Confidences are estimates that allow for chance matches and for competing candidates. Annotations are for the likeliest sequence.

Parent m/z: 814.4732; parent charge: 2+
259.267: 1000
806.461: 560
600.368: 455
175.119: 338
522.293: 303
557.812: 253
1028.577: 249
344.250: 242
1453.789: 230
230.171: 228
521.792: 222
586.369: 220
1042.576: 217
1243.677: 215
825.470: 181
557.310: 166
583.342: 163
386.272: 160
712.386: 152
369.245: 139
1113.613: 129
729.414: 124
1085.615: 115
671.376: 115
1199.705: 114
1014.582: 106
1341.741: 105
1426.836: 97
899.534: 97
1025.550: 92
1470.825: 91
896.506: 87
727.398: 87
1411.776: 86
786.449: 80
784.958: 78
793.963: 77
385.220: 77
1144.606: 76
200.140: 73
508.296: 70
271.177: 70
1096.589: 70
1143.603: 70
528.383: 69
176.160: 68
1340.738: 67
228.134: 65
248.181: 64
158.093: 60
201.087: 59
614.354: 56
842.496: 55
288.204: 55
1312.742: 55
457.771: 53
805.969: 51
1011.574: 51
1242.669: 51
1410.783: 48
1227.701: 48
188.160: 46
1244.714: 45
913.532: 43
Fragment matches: y1-NH3 at 158.09 | y1 at 175.12 | LN-CO internal at 200.14 | AE internal at 201.09 | LN internal at 228.13 | tag ion at 230.17 | y2-NH3 at 271.18 | y2 at 288.20 | y3-NH3 at 385.22 | b1 at 386.27 | b7²⁺ at 521.79 | b8²⁺ at 557.31 | b3-NH3 at 583.34 | y5 at 586.37 | b3 at 600.37 | b4-NH3 at 712.39 | b4 at 729.41 | y7 at 786.45 | b5-NH3 at 825.47 | b5 at 842.50 | b6-NH3 at 896.51 | y8 at 899.53 | b6 at 913.53 | a7 at 1014.58 | b7-NH3 at 1025.55 | y9 at 1028.58 | b7 at 1042.58 | a8 at 1085.62 | b8-NH3 at 1096.59 | b8 at 1113.61 | y10 at 1143.60 | y10+i at 1144.61 | y11 at 1242.67 | a10 at 1312.74 | b10 at 1340.74 | b10+i at 1341.74
Peptide: [TMT6plex]-RVDELAEALNLR (prob. 99%)
PTMs: a TMT 6/10/11-plex tag on the N-terminus
Calculated mass: 1626.9256 Da
Matched intensity: 52%
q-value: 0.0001
Source protein: DEAD-box ATP-dependent RNA helicase CshA (cshA, P96614)
Organism: Bacillus subtilis
Observed mass: 1626.932 Da
Order not shown by the fragments: L9-N10

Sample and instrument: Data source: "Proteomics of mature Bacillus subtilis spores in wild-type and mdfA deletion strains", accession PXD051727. Sample organism: Bacillus subtilis PY79. Experimental condition: strain: PY79; material: mature spores; extract: high pH reversed-phase peptide fraction; fraction: 4. Proteins were proteolysed with trypsin. The spectra were recorded on Orbitrap Fusion.